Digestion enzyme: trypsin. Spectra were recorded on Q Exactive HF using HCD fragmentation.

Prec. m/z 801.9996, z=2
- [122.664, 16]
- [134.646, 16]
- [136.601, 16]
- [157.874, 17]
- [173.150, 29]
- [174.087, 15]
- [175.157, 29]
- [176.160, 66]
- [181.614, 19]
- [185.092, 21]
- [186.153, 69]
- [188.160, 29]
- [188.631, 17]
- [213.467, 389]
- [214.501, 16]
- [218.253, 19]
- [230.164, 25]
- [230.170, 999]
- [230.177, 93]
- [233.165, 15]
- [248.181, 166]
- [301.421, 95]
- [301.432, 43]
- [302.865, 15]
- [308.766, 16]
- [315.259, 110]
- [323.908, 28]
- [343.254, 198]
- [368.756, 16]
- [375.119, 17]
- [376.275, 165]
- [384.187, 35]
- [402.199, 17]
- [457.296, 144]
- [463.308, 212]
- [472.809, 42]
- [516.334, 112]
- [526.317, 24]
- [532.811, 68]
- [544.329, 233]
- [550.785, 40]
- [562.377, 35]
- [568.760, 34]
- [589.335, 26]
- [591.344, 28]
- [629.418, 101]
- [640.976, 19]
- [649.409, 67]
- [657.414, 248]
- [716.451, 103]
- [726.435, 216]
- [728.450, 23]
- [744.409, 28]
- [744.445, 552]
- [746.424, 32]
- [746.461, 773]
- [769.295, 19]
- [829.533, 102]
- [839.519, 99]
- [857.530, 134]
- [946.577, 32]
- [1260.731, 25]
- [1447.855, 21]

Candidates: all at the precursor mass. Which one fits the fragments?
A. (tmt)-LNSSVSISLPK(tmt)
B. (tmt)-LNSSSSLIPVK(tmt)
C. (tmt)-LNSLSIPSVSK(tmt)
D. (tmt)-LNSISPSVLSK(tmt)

Answer: C
Counting the matched b and y ions gives 5 for A, 5 for B, 13 for C and 9 for D.

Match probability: 0.99
Explained peaks: 376.275 y(1), 463.308 y(2), 562.377 y(3), 649.409 y(4), 746.461 y(5), 946.577 y(7), 1260.731 y(10), 343.254 b(1), 457.296 b(2), 544.329 b(3), 657.414 b(4), 744.445 b(5), 857.530 b(6), 728.450 y(5)-18, 526.317 b(3)-18, 726.435 b(5)-18, 839.519 b(6)-18, 315.259 a(1), 516.334 a(3), 629.418 a(4), 716.451 a(5), 829.533 a(6), 185.092 int PS, 402.199 int NSLS, 230.170 cleaved tag